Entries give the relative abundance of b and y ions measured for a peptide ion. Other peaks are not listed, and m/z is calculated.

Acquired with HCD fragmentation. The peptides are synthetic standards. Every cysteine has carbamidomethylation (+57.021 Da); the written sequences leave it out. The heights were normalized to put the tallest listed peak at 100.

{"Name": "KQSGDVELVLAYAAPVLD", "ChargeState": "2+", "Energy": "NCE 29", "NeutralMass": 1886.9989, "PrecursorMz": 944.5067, "mzs": [247.129, 346.197, 443.250, 478.756, 514.287, 516.241, 535.298, 570.817, 585.324, 652.348, 687.867, 723.385, 744.352, 748.388, 771.912, 819.425, 857.436, 932.509, 956.505, 1069.589, 1140.626, 1303.689, 1374.726, 1445.763], "intensities": [17, 2, 100, 6, 20, 2, 12, 24, 3, 15, 16, 6, 4, 4, 3, 2, 7, 1, 16, 10, 18, 6, 8, 17], "ann": ["y2", "y3", "y4", "b9++", "y5", "b5", "b10++", "b11++", "y6", "b12++", "b13++", "b14++", "b7", "y7", "b15++", "y8", "b8", "y9", "b9", "b10", "b11", "b12", "b13", "b14"]}

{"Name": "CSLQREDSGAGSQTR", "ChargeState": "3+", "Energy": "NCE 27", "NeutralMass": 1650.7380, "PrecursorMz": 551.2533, "mzs": [175.119, 246.132, 248.070, 276.167, 310.162, 323.160, 338.672, 361.154, 382.188, 387.682, 404.225, 445.195, 488.711, 489.213, 491.257, 517.222, 548.279, 552.741, 581.251, 582.274, 619.316, 646.303, 676.337, 702.845, 746.361, 763.369, 774.356, 878.396, 889.383, 976.415, 1033.437], "intensities": [2, 5, 23, 5, 5, 5, 5, 9, 5, 5, 9, 23, 12, 9, 19, 16, 91, 14, 2, 23, 21, 56, 33, 100, 51, 21, 5, 5, 9, 5, 7], "ann": ["y1", "y4++", "b2", "y2", "y6++", "b5++", "y7++", "b3", "y8++", "b6++", "y3", "b7++", "b8++", "b4", "y4", "b9++", "y5", "b10++", "b11++", "y11++", "y6", "y12++", "y7", "y13++", "y14++", "y8", "b6", "y9", "b7", "b8", "b9"]}

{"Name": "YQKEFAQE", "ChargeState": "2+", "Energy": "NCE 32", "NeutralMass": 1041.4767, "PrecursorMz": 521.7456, "mzs": [148.060, 276.119, 292.129, 347.156, 348.671, 376.185, 384.190, 420.224, 440.214, 448.219, 494.225, 549.267, 623.267, 696.335, 751.362, 767.372, 879.421, 895.431], "intensities": [70, 24, 61, 12, 4, 1, 17, 8, 6, 4, 6, 25, 2, 25, 100, 35, 19, 9], "ann": ["y1", "y2", "b2", "y3", "b5++", "y6++", "b6++", "b3", "y7++", "b7++", "y4", "b4", "y5", "b5", "y6", "b6", "y7", "b7"]}

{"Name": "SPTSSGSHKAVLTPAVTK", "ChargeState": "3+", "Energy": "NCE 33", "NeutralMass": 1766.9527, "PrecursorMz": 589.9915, "mzs": [147.113, 185.092, 248.160, 286.140, 347.229, 373.172, 418.266, 435.209, 470.728, 514.329, 515.319, 520.262, 582.859, 616.366, 654.885, 698.401, 729.451, 741.917, 792.441, 828.519, 840.968, 869.411, 899.556, 1027.651], "intensities": [26, 56, 53, 9, 12, 4, 6, 6, 12, 9, 62, 7, 7, 34, 11, 33, 34, 60, 100, 37, 4, 5, 49, 14], "ann": ["y1", "b2", "y2", "b3", "y3", "b4", "y4", "b9++", "b10++", "y10++", "y5", "b11++", "y11++", "y6", "y13++", "y14++", "y7", "y15++", "y16++", "y8", "y17++", "b9", "y9", "y10"]}

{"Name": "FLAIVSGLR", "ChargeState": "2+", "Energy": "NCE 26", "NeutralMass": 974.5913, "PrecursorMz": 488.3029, "mzs": [175.119, 261.160, 332.197, 345.224, 432.257, 445.281, 531.325, 644.409, 715.446, 828.530], "intensities": [1, 37, 24, 4, 17, 3, 38, 28, 100, 6], "ann": ["y1", "b2", "b3", "y3", "y4", "b4", "y5", "y6", "y7", "y8"]}

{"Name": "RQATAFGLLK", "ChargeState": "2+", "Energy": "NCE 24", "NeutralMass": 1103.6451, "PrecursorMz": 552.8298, "mzs": [147.113, 260.197, 366.693, 373.281, 423.235, 430.302, 479.777, 528.289, 577.371, 675.357, 732.379, 845.463, 948.551, 958.547], "intensities": [57, 38, 10, 5, 13, 6, 4, 6, 5, 10, 35, 100, 8, 82], "ann": ["y1", "y2", "b7++", "y3", "b8++", "y4", "b9++", "b5", "y5", "b6", "b7", "b8", "y9", "b9"]}

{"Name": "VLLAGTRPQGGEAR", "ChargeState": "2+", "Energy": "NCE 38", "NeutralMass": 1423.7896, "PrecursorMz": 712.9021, "mzs": [175.119, 213.160, 246.156, 326.244, 357.680, 397.281, 432.220, 435.731, 486.254, 489.242, 514.765, 550.284, 606.826, 663.368, 711.451, 714.353, 936.562, 1050.605, 1179.648, 1250.685], "intensities": [48, 75, 100, 20, 5, 2, 3, 4, 2, 8, 4, 6, 9, 8, 14, 66, 2, 4, 45, 7], "ann": ["y1", "b2", "y2", "b3", "y7++", "b4", "y4", "y8++", "y9++", "y5", "y10++", "y11++", "y12++", "y13++", "b7", "y7", "b9", "b11", "b12", "b13"]}

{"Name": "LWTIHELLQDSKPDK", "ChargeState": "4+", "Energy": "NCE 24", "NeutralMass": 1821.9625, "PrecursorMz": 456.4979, "mzs": [147.113, 287.663, 300.171, 326.184, 345.177, 359.193, 390.706, 409.206, 437.230, 447.248, 465.748, 474.924, 487.287, 508.607, 522.290, 559.626, 570.633, 574.320, 586.812, 655.341, 689.346, 711.883, 762.407, 780.404, 817.405, 893.488, 930.489, 1006.572], "intensities": [7, 30, 19, 2, 2, 17, 2, 4, 24, 2, 4, 7, 2, 100, 6, 4, 87, 6, 11, 37, 17, 10, 8, 5, 8, 6, 2, 1], "ann": ["y1", "y5++", "b2", "b5++", "y6++", "y3", "b6++", "y7++", "y11+++", "b7++", "y8++", "y12+++", "y4", "y13+++", "y9++", "b14+++", "y14+++", "y5", "y10++", "y11++", "y6", "y12++", "y13++", "b6", "y7", "b7", "y8", "b8"]}

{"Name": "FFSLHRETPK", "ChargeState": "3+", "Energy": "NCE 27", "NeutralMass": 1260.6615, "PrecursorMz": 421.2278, "mzs": [147.113, 244.166, 295.144, 345.213, 384.212, 440.754, 484.270, 509.759, 557.804, 630.357, 767.416], "intensities": [3, 15, 5, 2, 12, 7, 100, 2, 74, 3, 6], "ann": ["y1", "y2", "b2", "y3", "y6++", "y7++", "y8++", "b8++", "y9++", "y5", "y6"]}

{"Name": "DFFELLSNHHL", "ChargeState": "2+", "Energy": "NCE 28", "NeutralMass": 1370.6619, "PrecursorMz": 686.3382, "mzs": [132.102, 263.103, 269.161, 360.693, 406.220, 410.171, 417.235, 481.756, 520.263, 539.214, 555.291, 607.295, 620.791, 628.825, 652.298, 720.379, 765.382, 833.463, 852.414, 962.505, 1103.516, 1109.574], "intensities": [3, 79, 25, 2, 18, 46, 9, 9, 16, 60, 61, 100, 6, 9, 27, 92, 6, 65, 1, 46, 2, 27], "ann": ["y1", "b2", "y2", "y6++", "y3", "b3", "y7++", "y8++", "y4", "b4", "y9++", "y5", "b10++", "y10++", "b5", "y6", "b6", "y7", "b7", "y8", "b9", "y9"]}

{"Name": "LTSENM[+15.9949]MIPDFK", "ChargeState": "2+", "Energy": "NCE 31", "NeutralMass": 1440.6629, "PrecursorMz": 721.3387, "mzs": [147.113, 215.139, 294.181, 409.208, 506.261, 619.345, 692.292, 750.385, 823.332, 897.421, 936.417, 1011.464, 1140.506, 1227.538, 1328.586], "intensities": [7, 9, 42, 5, 100, 9, 2, 8, 3, 4, 2, 6, 3, 8, 2], "ann": ["y1", "b2", "y2", "y3", "y4", "y5", "b6", "y6", "b7", "y7", "b8", "y8", "y9", "y10", "y11"]}

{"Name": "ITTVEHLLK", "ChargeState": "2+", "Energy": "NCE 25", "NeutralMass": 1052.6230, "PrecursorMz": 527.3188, "mzs": [147.113, 215.139, 260.197, 316.187, 373.281, 420.253, 470.777, 510.340, 639.382, 681.357, 738.451, 794.441, 839.499, 907.525, 940.546], "intensities": [9, 39, 5, 2, 2, 34, 47, 9, 18, 4, 20, 6, 100, 8, 38], "ann": ["y1", "b2", "y2", "b3", "y3", "y7++", "y8++", "y4", "y5", "b6", "y6", "b7", "y7", "b8", "y8"]}

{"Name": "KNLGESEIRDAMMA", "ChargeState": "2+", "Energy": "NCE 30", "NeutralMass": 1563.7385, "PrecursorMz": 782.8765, "mzs": [221.095, 243.145, 356.229, 413.251, 542.293, 571.794, 607.312, 672.832, 694.301, 738.353, 758.368, 807.385, 871.452, 936.428, 1023.460, 1142.580, 1152.502, 1209.524, 1322.608, 1344.658, 1436.651], "intensities": [26, 33, 28, 5, 13, 15, 26, 69, 18, 46, 8, 41, 5, 15, 51, 5, 23, 100, 64, 8, 38], "ann": ["y2", "b2", "b3", "b4", "b5", "b10++", "b11++", "b12++", "y6", "b13++", "b7", "y7", "b8", "y8", "y9", "b10", "y10", "y11", "y12", "b12", "y13"]}